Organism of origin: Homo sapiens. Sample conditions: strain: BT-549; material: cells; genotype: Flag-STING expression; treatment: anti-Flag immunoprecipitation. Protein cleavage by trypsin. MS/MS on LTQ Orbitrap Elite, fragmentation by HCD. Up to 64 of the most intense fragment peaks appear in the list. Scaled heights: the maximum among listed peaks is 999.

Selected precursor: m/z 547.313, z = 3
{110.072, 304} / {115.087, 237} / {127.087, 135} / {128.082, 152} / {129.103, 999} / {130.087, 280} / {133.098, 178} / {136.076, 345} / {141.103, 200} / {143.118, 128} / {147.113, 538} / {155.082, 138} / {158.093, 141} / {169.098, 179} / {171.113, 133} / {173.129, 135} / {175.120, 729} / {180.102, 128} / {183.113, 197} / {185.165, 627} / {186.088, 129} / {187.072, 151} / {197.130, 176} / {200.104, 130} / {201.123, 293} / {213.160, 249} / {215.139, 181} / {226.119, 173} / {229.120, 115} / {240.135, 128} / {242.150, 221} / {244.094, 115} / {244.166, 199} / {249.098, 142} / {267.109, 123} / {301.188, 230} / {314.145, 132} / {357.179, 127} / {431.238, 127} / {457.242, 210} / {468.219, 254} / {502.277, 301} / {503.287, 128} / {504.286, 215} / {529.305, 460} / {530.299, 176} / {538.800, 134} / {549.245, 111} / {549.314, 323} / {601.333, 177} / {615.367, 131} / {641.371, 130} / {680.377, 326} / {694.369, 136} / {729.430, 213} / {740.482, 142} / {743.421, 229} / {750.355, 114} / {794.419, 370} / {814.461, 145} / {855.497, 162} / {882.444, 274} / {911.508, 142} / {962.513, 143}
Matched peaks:
m/z 175.120: y1+
m/z 431.238: y4+
m/z 502.277: y5+
m/z 615.367: y6+
m/z 743.421: y8+
m/z 814.461: y9+
m/z 911.508: y10+
m/z 601.333: b5+
m/z 729.430: b6+
m/z 158.093: y1-NH3+
m/z 127.087: b2-NH3++
m/z 504.286: b10-H2O++
Candidate: RITTEKPAGAIAGAQR [secure, 99%]
Mods: none; Chemical formula: C69H122N24O22; Intensity explained: 19%; Bond coverage: 8 of 15; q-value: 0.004; Source protein: Inhibitor of nuclear factor kappa-B kinase subunit epsilon (IKBKE, Q14164); Position in protein: 236-251; Taxon: Homo sapiens; Specificity: one end was not made by the enzyme